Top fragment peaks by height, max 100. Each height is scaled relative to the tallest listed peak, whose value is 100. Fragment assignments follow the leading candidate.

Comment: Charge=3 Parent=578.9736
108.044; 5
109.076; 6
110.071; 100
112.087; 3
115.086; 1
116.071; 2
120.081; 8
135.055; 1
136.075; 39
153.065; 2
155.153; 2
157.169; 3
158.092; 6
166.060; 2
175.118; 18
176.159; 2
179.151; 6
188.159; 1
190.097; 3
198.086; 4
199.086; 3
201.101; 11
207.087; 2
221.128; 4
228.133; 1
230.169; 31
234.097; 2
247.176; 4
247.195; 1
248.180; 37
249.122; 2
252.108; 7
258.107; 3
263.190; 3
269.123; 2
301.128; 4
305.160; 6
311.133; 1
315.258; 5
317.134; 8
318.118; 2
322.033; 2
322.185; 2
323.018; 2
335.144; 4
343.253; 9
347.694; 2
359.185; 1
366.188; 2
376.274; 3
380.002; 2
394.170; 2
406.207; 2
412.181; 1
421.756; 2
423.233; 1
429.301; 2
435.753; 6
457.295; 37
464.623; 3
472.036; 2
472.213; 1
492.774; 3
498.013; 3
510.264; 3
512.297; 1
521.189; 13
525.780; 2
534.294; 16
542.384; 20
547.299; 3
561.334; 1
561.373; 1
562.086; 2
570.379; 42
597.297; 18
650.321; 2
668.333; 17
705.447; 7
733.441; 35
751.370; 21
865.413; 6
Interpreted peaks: 110.071 imm H, 570.379 b3, 136.075 imm Y, 457.295 b2, 733.441 b4, 230.169 whole tag, 751.370 y7, 542.384 a3, 597.297 y5, 175.118 y1, 668.333 y6, 534.294 b7++, 343.253 b1, 317.134 int. HNT[Dehydrated]-H2O, 120.081 imm F, 705.447 a4, 252.108 int. HN, 435.753 b5++, 305.160 y2-NH3, 158.092 y1-NH3, 865.413 y8, 315.258 a1, 335.144 int. HNT[Dehydrated], 198.086 int. NT[Dehydrated], 221.128 int. TF-CO, 301.128 int. YH, 112.087 imm R-NH3, 492.774 b6++, 510.264 y4, 650.321 y6-H2O, 269.123 int. NT[Dehydrated]A, 429.301 a2, 406.207 y3-NH3, 249.122 int. TF, 322.185 y2, 525.780 b7-NH3++, 228.133 int. NI, 423.233 y3
Proposed sequence: [TMT6plex]-INIYHNT[Dehydrated]ASSTFR (confidence 0.90)
Elemental formula: C75[13C]4H120N21[15N]O22
Precursor mass error: -3.6 ppm
Matched intensity: 77%
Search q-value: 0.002
Protein match: Ena/VASP-like protein (Evl, P70429)
Protein positions: 36-48
Protein's organism: Mus musculus
Neutral mass: 1733.899 Da
Order not fixed by the main ion series: none

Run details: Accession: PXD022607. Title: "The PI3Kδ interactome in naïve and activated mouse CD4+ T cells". Sample organism: Mus musculus. Sample conditions: material: CD4+ T cell blasts; extract: streptavidin affinity purification; mixed: p110δ-AviTag vs control pull-down, unstimulated vs TCR-stimulated. Digested with trypsin. Acquired on Q Exactive Plus with HCD.